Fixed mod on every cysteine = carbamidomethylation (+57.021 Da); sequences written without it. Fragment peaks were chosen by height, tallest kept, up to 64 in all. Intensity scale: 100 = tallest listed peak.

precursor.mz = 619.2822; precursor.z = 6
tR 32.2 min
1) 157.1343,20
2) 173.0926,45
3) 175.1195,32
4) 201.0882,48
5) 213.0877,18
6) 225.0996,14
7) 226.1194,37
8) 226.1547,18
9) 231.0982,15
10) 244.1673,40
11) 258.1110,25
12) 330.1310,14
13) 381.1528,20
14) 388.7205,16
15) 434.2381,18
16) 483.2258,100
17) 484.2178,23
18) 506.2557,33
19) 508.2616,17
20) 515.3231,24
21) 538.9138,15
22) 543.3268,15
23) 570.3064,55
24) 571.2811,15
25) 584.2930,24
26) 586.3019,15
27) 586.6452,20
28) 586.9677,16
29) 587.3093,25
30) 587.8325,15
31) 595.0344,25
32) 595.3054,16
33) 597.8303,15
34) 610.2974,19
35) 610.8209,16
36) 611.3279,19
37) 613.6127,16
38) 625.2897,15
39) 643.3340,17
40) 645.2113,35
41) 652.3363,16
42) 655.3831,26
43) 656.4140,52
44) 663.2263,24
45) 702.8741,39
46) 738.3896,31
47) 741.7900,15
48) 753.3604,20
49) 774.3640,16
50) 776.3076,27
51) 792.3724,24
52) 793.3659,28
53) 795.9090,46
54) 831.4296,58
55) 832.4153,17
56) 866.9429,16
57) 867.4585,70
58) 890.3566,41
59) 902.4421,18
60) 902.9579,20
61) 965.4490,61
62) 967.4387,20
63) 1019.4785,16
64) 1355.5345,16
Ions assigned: 244.1673 = y2 | 587.8325 = y10++ | 652.3363 = y11++ | 702.8741 = y12++ | 738.3896 = y13++ | 795.9090 = y14++ | 831.4296 = y15++ | 866.9429 = y16++ | 902.4421 = y17++ | 201.0882 = b2 | 258.1110 = b3 | 890.3566 = b17++ | 226.1547 = y2-H2O | 643.3340 = y11-H2O++ | 173.0926 = a2 | 571.2811 = int. PKESE
Best hit: AEGAGTEEEGT[Phospho]PKESEPQAAADATEVKESTEEKPK
Confidence: 50%
Alternatives: AEGAGTEEEGTPKES[Phospho]EPQAAADATEVKESTEEKPK, probability 25%; AEGAGT[Phospho]EEEGTPKESEPQAAADATEVKESTEEKPK, probability 15%
Too few site-determining ions to place the modification firmly.
Neutral mass: 3709.650 Da

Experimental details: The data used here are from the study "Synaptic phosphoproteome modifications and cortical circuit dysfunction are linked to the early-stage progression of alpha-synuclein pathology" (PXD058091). The origin of the sample is Mus musculus. Experimental condition: strain: C57; material: sensorimotor cortex homogenate; treatment: monomeric alpha-synuclein (control); time: 3 months post-injection; extract: phosphopeptide enrichment (PolyMAC). The sample was digested using trypsin. The fragmentation method was HCD, and the measurements were made on Orbitrap Fusion Lumos.